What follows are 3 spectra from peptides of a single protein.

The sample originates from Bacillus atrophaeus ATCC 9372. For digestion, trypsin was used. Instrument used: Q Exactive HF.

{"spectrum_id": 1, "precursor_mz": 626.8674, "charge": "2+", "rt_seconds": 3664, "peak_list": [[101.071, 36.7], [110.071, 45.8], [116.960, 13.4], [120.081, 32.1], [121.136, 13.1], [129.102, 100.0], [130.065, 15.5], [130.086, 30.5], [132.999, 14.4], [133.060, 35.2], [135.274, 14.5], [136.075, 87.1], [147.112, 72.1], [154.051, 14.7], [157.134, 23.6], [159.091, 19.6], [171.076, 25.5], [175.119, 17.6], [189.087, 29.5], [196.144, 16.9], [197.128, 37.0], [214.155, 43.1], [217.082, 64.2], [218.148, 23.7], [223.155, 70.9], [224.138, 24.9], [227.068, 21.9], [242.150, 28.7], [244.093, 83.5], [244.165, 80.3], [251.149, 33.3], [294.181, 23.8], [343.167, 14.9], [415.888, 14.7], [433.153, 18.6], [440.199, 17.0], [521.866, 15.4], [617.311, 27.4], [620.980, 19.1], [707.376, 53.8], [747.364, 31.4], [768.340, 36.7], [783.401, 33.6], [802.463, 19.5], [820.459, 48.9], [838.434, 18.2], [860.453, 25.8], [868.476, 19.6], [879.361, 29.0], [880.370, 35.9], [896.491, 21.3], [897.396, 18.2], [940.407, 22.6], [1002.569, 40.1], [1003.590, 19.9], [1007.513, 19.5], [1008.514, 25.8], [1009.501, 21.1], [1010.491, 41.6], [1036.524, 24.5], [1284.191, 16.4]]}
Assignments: 147.11 = y(1), 244.17 = y(2), 802.46 = y(8), 1002.57 = y(10), 251.15 = b(2), 783.40 = b(8), 896.49 = b(9), 129.10 = y(1)-H2O, 130.09 = y(1)-NH3, 223.16 = a(2), 110.07 = immonium H
Best hit: HITVSTSGIIPK (confidence 99%)

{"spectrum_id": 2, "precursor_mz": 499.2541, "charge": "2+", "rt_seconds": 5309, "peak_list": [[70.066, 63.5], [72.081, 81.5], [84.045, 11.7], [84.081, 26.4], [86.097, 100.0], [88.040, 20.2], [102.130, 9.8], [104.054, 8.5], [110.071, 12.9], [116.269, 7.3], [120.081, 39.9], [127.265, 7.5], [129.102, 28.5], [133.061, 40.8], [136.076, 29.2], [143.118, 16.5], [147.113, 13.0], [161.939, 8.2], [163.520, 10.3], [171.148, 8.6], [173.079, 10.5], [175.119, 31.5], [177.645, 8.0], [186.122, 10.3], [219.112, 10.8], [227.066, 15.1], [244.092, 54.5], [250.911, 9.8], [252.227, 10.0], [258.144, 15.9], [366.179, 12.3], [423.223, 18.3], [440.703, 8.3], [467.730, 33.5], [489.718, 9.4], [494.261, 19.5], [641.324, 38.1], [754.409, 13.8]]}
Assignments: 147.11 = y(1), 423.22 = y(3), 494.26 = y(4), 641.32 = y(5), 754.41 = y(6), 244.09 = b(2), 129.10 = y(1)-H2O, 258.14 = y(2)-H2O, 227.07 = b(2)-NH3, 88.04 = a(1), 366.18 = int(FAF), 84.05 = immonium E-H2O, 84.08 = immonium K-NH3, 86.10 = immonium L/I, 120.08 = immonium F
Best hit: DQIFAFEK (confidence 99%)

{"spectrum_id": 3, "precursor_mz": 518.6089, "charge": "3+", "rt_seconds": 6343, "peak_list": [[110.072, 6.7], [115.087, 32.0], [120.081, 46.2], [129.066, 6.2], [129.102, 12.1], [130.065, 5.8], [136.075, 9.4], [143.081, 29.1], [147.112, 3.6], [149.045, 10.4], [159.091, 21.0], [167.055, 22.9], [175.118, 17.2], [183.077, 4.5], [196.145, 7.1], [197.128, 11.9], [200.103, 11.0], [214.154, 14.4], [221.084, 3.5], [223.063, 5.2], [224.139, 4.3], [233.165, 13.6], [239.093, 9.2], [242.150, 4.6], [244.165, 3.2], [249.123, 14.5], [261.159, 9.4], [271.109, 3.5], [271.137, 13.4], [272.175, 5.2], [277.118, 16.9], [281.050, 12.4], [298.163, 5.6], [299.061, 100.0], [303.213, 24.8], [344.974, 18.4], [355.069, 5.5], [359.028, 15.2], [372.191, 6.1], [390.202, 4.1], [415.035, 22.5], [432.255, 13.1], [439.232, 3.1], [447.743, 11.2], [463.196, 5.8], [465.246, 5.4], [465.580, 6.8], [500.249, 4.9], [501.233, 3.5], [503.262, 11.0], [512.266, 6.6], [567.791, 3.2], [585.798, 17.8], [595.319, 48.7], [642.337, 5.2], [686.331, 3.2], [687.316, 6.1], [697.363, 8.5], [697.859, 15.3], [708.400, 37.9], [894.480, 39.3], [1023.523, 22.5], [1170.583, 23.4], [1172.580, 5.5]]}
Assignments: 175.12 = y(1), 303.21 = y(2), 432.26 = y(3), 595.32 = y(4), 298.16 = y(4)(2+), 708.40 = y(5), 894.48 = y(6), 447.74 = y(6)(2+), 1023.52 = y(7), 512.27 = y(7)(2+), 1170.58 = y(8), 585.80 = y(8)(2+), 642.34 = y(9)(2+), 143.08 = b(2), 271.14 = b(3), 439.23 = y(6)-NH3(2+), 503.26 = y(7)-H2O(2+), 697.36 = y(10)-H2O(2+), 697.86 = y(10)-NH3(2+), 115.09 = a(2), 200.10 = int(AQ), 214.15 = int(QI-CO), 233.17 = int(IF-CO), 242.15 = int(QI), 249.12 = int(FE-CO), 261.16 = int(IF), 277.12 = int(FE), 372.19 = int(IFE-H2O), 390.20 = int(IFE), 463.20 = int(FEW), 120.08 = immonium F, 136.08 = immonium Y, 159.09 = immonium W
Best hit: AAQIFEWLYEKR (confidence 99%)

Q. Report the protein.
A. Probable dual-specificity RNA methyltransferase RlmN (rlmN, A0ABN3ZBD7).

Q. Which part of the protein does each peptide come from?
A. AAQIFEWLYEKR (42-53), HITVSTSGIIPK (204-215), DQIFAFEK (320-327).

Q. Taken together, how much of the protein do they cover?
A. They cover 32 of 363 residues (9%).